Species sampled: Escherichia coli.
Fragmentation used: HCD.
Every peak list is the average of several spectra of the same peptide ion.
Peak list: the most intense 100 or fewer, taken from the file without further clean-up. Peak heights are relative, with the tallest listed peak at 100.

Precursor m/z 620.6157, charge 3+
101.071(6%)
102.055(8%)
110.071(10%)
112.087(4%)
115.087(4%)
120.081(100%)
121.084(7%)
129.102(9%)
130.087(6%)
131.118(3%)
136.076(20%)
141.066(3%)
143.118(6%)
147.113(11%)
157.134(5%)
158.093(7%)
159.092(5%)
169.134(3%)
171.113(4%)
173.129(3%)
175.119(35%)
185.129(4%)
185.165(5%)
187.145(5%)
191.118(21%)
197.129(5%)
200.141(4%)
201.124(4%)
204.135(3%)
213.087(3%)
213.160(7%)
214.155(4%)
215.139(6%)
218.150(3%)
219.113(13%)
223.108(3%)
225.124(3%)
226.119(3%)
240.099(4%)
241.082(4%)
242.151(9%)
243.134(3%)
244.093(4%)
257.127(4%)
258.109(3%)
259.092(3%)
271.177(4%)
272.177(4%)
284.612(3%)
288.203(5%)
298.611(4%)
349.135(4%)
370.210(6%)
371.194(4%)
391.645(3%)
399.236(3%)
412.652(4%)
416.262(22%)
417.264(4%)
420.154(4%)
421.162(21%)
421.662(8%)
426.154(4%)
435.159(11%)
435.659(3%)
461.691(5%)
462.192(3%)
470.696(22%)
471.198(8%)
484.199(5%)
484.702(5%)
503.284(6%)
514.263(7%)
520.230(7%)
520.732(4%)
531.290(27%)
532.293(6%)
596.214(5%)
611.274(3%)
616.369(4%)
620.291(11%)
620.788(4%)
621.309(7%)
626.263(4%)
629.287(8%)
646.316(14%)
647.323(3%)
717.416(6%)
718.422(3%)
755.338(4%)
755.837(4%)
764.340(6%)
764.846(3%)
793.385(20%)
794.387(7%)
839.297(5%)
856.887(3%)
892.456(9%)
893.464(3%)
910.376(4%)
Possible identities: {"FANPQEGSVVFDDQIR, carrying a potassium ion in place of a proton (+37.956 Da) at an undetermined site": "high"}
Protein's organism: Escherichia coli
Labelled peaks:
Imm-F	120.08
y1	175.12
y4	531.29
y3	416.26
a2	191.12
y6	793.39
y5	646.32
b2	219.11
y7	892.46
internal-QI	242.15
y5-NH3	629.29
Imm-F 13C	121.08
y4-NH3	514.26
y1-NH3	158.09
y6 13C	794.39
y13^2	764.34
Imm-Q	101.07
y4 13C	532.29
y2	288.20
y2-NH3	271.18
internal-QI-CO	214.16
y13-H2O^2	755.34
y13-H2O^2 13C	755.84
internal-DQ	244.09
Imm-R-NH3	112.09
y3 13C	417.26
internal-PQ	226.12
y15^2	856.89
y13^2 13C	764.85
y5 13C	647.32
y7 13C	893.46
y3-NH3	399.24